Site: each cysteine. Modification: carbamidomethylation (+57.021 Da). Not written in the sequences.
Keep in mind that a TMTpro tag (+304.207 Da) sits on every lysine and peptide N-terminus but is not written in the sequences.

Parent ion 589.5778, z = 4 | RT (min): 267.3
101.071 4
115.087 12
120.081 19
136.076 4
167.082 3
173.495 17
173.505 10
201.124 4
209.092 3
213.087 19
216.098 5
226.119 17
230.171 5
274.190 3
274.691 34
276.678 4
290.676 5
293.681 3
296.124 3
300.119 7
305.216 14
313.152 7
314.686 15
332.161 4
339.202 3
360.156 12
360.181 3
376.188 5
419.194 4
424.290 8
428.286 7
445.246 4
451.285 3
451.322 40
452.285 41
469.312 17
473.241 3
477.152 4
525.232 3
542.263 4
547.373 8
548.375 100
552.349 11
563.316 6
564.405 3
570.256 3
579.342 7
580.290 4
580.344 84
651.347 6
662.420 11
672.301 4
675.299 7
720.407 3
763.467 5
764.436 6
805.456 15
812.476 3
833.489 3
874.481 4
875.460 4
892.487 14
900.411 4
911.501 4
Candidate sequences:
  FQPQSPDFLDITNPK (very strong, 99%)
Molecular formula: C96[13C]14H169N21[15N]4O31
Calculated mass: 2354.2767 Da
Share of listed intensity explained: 71%
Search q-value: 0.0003
Protein: Ubiquitin recognition factor in ER-associated degradation protein 1 (Ufd1, P70362)
Residues: 125-139
Protein's organism: Mus musculus
Neutral mass: 2354.282 Da
Order taken from the database: P3-Q4, P6-I11
Annotation: y2 (548.375), b2 (580.344), b1 (452.285), y1 (451.322), y2^2+ (274.691), internal-PD (213.087), imm F (120.081), internal-QP (226.119), b4 (805.456), b5 (892.487), tag ion (305.216), internal-PDF (360.156), a2 (552.349), y3 (662.420), a1 (424.290), internal-SPD (300.119), internal-PQS (313.152), b2-NH3 (563.316), internal-QS (216.098), internal-DFL (376.188), y4 (763.467), b5-NH3 (875.460), internal-PQSPDF (672.301), imm Q (101.071), b5-H2O (874.481), internal-PQSPD (525.232), internal-PDFL (473.241)

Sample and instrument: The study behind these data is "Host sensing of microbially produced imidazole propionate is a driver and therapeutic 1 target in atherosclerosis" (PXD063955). This sample is of Mus musculus origin. Proteins were digested with trypsin. Recorded with HCD fragmentation (instrument: Orbitrap Fusion).